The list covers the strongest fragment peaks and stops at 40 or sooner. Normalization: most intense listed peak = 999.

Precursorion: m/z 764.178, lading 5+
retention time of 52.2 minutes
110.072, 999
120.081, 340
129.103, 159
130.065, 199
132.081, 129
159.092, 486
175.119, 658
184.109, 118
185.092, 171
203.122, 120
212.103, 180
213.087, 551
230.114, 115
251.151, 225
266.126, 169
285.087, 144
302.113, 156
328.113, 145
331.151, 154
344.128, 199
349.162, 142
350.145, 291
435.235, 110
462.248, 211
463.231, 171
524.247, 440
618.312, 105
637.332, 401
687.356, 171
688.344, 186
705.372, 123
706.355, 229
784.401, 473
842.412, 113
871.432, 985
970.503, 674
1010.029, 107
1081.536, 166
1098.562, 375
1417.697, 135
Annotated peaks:
y1: 175.119
y4: 524.247
y5: 637.332
y6: 784.401
y7: 871.432
y8: 970.503
y9: 1098.562
y10++: 618.312
b2: 230.114
y9-NH3: 1081.536
b2-H2O: 212.103
b2-NH3: 213.087
b3-H2O: 349.162
b3-NH3: 350.145
b4-H2O: 462.248
b4-NH3: 463.231
b6-H2O: 705.372
b6-NH3: 706.355
int. HL: 251.151
int. HQ: 266.126
int. WD: 302.113
int. DPD: 328.113
int. PDM: 344.128
immonium H: 110.072
immonium F: 120.081
immonium W: 159.092
Assignment: QTHLKDPDMVWDFWSLRPESLHQVSFLFSDR
Confidence: high
Lower-ranked matches: nothing close
Theoretical neutral mass: 3815.8518 Da; Explained intensity: 82%; Backbone bonds with an ion: 9 of 30; Protein's organism: Homo sapiens; Precursor neutral mass: 3815.854 Da; Order not fixed by the main ion series: Q1-T2, H3-L21, F28-D30

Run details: The sample derives from Homo sapiens. Precursors were fragmented using HCD.